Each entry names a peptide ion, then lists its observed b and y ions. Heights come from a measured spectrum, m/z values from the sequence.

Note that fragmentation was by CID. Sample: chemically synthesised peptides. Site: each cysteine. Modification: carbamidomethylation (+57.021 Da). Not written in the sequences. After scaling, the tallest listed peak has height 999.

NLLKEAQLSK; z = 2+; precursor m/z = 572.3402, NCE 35
228.134 (Intensität 174) "b2"
234.145 (Intensität 111) "y2"
341.218 (Intensität 349) "b3"
347.229 (Intensität 95) "y3"
402.235 (Intensität 79) "y7 2+"
458.777 (Intensität 476) "y8 2+"
469.313 (Intensität 16) "b4"
475.287 (Intensität 63) "y4"
499.287 (Intensität 32) "b9 2+"
515.319 (Intensität 159) "y9 2+"
546.325 (Intensität 285) "y5"
598.356 (Intensität 79) "b5"
669.393 (Intensität 63) "b6"
675.367 (Intensität 745) "y6"
797.452 (Intensität 95) "b7"
803.462 (Intensität 999) "y7"
910.536 (Intensität 143) "b8"
916.546 (Intensität 745) "y8"
997.568 (Intensität 111) "b9"

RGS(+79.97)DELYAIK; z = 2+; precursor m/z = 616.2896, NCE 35
214.130 (Intensität 60) "b2"
260.197 (Intensität 120) "y2"
304.194 (Intensität 30) "y5 2+"
313.103 (Intensität 10) "b5 2+"
331.234 (Intensität 90) "y3"
369.645 (Intensität 390) "b6 2+"
381.128 (Intensität 40) "b3"
451.176 (Intensität 40) "b7 2+"
486.695 (Intensität 70) "b8 2+"
494.297 (Intensität 190) "y4"
496.155 (Intensität 180) "b4"
509.728 (Intensität 80) "y8 2+"
538.239 (Intensität 60) "y9 2+"
543.237 (Intensität 30) "b9 2+"
607.381 (Intensität 999) "y5"
625.198 (Intensität 20) "b5"
736.424 (Intensität 220) "y6"
738.282 (Intensität 160) "b6"
851.451 (Intensität 160) "y7"
901.345 (Intensität 160) "b7"
972.382 (Intensität 260) "b8"
1018.449 (Intensität 40) "y8"
1075.471 (Intensität 10) "y9"
1085.466 (Intensität 240) "b9"

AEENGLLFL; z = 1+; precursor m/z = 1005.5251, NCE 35
330.130 (Intensität 10) "b3"
392.254 (Intensität 20) "y3"
444.173 (Intensität 20) "b4"
501.194 (Intensität 20) "b5"
505.338 (Intensität 20) "y4"
562.360 (Intensität 40) "y5"
614.278 (Intensität 230) "b6"
676.403 (Intensität 60) "y6"
727.362 (Intensität 749) "b7"
805.445 (Intensität 110) "y7"
874.430 (Intensität 999) "b8"

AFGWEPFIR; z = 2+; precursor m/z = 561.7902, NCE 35
175.119 (Intensität 40) "y1"
219.113 (Intensität 250) "b2"
276.134 (Intensität 100) "b3"
288.203 (Intensität 40) "y2"
424.227 (Intensität 30) "y6 2+"
435.271 (Intensität 80) "y3"
452.737 (Intensität 120) "y7 2+"
462.214 (Intensität 330) "b4"
526.272 (Intensität 110) "y8 2+"
532.324 (Intensität 999) "y4"
591.256 (Intensität 350) "b5"
661.367 (Intensität 869) "y5"
688.309 (Intensität 10) "b6"
835.377 (Intensität 20) "b7"
847.446 (Intensität 170) "y6"
904.468 (Intensität 999) "y7"
948.461 (Intensität 90) "b8"